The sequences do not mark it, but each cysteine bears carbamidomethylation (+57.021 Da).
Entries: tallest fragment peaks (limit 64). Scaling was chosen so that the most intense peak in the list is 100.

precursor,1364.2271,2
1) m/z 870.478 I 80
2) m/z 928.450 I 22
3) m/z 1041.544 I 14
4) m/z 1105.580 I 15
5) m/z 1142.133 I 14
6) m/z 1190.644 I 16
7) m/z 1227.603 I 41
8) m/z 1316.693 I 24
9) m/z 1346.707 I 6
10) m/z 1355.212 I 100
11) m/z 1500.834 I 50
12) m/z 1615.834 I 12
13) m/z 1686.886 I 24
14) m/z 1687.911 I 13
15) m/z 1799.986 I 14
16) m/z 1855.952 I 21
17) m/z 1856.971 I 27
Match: LFGSIGTHDIADALTASGVEVAKAEVR (prob. 0.60) or anything else (prob. 0.40)
Peak identities: 928.45: b9, 1041.54: b10, 1105.58: y22 2+, 1227.60: b12, 1316.69: y13, 1355.21: p-H2O 2+, 1500.83: y15, 1615.83: y16, 1686.89: y17, 1799.99: y18

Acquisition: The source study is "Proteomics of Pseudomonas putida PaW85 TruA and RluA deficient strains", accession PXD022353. The specimen is from Pseudomonas putida KT2440. Experimental condition: strain: PaW85 (KT2440 isogenic); material: whole cells; genotype: wild type; medium: M9 glucose + casamino acids; time: mid-log phase. Digestion was done with trypsin. The instrument was LTQ Orbitrap XL.